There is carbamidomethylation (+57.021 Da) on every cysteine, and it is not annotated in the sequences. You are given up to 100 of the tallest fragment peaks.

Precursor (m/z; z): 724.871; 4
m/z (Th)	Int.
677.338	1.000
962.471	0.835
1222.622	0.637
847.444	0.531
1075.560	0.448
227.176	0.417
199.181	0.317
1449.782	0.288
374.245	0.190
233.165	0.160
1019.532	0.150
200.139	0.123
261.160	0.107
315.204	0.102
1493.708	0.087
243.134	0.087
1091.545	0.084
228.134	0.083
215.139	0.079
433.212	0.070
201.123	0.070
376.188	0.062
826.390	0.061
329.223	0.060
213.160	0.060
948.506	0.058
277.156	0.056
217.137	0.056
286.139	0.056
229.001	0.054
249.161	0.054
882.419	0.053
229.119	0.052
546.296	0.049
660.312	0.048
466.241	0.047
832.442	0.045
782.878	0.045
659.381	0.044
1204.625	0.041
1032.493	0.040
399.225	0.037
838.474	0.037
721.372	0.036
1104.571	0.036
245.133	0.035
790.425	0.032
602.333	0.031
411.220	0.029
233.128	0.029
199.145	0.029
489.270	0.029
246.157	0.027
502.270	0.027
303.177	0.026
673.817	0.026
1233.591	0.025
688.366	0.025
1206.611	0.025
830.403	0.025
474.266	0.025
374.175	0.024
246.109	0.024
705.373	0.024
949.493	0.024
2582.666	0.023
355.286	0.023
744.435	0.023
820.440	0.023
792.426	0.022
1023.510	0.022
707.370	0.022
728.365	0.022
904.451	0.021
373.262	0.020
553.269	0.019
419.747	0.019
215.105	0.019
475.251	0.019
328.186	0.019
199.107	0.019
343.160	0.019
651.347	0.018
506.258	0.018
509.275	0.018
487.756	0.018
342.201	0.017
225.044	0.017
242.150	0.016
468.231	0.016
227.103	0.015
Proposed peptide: ILHNNEVQALISAFGTGVHEDFDIEK
Probability correct: 0.90
Elemental formula: C129H198N34O42 | Calculated mass: 2895.4403 Da | Bonds covered: 11 of 25 | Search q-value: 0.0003 | Species: Streptomyces rimosus
Fragment ions:
- 199.181: a2
- 227.176: b2
- 466.241: b8-NH3++
- 651.347: y5
- 673.817: y12++
- 721.372: b6
- 782.878: y14++
- 820.440: b7
- 826.390: y15++
- 948.506: b8
- 1019.532: b9
- 1032.493: y8
- 1493.708: y13

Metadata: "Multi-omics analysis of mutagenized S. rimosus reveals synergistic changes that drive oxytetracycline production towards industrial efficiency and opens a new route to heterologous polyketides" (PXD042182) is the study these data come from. Sample source (organism): Streptomyces rimosus subsp. rimosus. Conditions of this sample: material: cells. For digestion, trypsin was used. Spectrometer: Q Exactive HF. Where isotope peaks gave a fragment's charge, it was converted to its singly charged m/z.